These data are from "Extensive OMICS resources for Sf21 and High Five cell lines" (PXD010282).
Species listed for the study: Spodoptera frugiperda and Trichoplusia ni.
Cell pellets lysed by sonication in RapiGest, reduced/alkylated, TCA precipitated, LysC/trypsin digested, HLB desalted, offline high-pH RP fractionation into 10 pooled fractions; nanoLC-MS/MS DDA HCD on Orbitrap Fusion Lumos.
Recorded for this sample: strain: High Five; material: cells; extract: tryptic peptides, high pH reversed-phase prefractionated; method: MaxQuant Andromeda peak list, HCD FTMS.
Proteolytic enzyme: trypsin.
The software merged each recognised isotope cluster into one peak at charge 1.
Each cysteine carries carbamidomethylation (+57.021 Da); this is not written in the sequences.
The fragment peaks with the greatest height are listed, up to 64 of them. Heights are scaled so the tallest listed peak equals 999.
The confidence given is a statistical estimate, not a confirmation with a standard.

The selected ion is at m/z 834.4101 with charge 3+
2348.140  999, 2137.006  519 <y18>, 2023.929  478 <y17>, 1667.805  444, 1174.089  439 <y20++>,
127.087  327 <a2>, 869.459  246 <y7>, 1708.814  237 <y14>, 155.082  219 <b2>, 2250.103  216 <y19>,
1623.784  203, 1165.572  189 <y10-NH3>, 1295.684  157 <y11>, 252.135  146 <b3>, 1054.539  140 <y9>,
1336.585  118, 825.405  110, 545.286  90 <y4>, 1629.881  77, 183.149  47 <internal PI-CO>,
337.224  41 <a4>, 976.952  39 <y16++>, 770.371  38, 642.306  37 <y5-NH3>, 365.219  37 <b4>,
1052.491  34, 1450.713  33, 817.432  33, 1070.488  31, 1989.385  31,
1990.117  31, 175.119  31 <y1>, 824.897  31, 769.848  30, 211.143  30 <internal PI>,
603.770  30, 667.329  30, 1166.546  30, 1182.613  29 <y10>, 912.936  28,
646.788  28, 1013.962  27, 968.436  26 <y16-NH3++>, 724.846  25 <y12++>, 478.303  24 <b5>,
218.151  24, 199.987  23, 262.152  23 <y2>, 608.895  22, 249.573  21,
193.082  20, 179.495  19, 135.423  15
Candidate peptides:
#1 GPPILAEDFLDIQGQPINPWSR plus a calcium ion in place of two protons (+37.947 Da), site not determined 0.90
Measured neutral mass: 2500.208 Da